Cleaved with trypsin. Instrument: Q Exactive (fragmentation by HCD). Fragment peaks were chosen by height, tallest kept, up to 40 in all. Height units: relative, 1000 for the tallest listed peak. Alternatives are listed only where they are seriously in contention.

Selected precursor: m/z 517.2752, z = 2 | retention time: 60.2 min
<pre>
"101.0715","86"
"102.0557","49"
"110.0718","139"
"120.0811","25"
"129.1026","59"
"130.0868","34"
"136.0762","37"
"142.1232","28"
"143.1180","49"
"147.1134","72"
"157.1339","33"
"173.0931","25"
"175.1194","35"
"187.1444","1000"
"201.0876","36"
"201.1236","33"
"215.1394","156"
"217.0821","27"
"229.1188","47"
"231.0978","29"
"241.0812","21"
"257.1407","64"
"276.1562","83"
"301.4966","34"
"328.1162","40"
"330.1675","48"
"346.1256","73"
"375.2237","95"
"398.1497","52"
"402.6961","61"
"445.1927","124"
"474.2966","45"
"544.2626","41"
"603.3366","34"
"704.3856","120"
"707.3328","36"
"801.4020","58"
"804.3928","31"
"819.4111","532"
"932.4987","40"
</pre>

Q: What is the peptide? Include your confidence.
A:
* TLDTEVVEK, 99%

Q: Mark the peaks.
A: {"a2": 187.1444, "y7": 819.4111, "b2": 215.1394, "int DTEV": 445.1927, "y6": 704.3856, "y3": 375.2237, "y2": 276.1562, "int DTE": 346.1256, "y1": 147.1134, "y1-H2O": 129.1026, "y7-H2O": 801.4020, "imm E": 102.0557, "b3": 330.1675, "int LD": 229.1188, "y4": 474.2966, "y8": 932.4987, "int DTE-H2O": 328.1162, "y1-NH3": 130.0868, "y5": 603.3366, "int LD-CO": 201.1236, "int TE": 231.0978, "int DT": 217.0821}

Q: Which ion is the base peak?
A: The annotation at m/z 187.1444 is a2, which stands for the first 2 residues (TL), charge 1+, minus CO.

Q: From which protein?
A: Negative elongation factor A (Nelfa, Q8BG30, Mus musculus), residues 277 to 285 (shared; other genes: 3).

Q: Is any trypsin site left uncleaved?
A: Missed sites: 0.

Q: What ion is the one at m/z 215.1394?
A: Ion b2 is the peak at m/z 215.1394: the first 2 residues (TL), charge 1+.